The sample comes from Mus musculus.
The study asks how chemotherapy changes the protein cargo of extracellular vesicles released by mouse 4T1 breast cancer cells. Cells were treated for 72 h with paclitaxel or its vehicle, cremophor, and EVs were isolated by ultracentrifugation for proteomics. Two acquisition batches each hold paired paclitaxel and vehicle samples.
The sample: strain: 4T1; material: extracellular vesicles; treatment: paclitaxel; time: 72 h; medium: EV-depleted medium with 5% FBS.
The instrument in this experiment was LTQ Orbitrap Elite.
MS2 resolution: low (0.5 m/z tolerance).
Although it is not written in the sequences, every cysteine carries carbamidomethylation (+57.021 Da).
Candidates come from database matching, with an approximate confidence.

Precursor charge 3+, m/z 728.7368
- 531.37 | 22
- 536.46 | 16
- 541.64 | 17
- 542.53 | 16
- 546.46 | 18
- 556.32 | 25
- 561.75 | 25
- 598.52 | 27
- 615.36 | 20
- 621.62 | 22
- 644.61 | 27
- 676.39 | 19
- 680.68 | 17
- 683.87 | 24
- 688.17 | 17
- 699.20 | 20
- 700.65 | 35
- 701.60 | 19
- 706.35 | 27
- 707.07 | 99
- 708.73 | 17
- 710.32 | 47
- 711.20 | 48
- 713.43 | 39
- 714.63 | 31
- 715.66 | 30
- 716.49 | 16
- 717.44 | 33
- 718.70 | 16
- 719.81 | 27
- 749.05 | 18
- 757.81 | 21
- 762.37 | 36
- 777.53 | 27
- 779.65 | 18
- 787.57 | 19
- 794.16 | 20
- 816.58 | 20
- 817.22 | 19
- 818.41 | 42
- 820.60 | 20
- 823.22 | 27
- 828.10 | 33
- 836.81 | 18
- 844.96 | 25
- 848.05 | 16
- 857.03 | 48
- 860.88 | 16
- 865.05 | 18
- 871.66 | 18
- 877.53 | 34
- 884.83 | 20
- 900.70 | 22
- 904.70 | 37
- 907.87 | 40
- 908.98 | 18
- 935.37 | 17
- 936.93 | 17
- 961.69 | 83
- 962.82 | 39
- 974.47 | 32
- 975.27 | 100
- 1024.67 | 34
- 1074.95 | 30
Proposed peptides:
  HVGNKTECALLGFLLDLKR, probability 0.99
Molecular formula: C97H162N28O27S
Calculated monoisotopic mass: 2183.1885 Da
Taxon: Mus musculus
Stretches of unproven order: H1-K5, T6-E7, C8-L10, D16-R19
Identified fragments:
- 531.37: y4
- 536.46: b5
- 644.61: y5
- 710.32: y12++
- 757.81: y6
- 904.70: y7
- 961.69: y8
- 962.82: y8 13C
- 1074.95: y9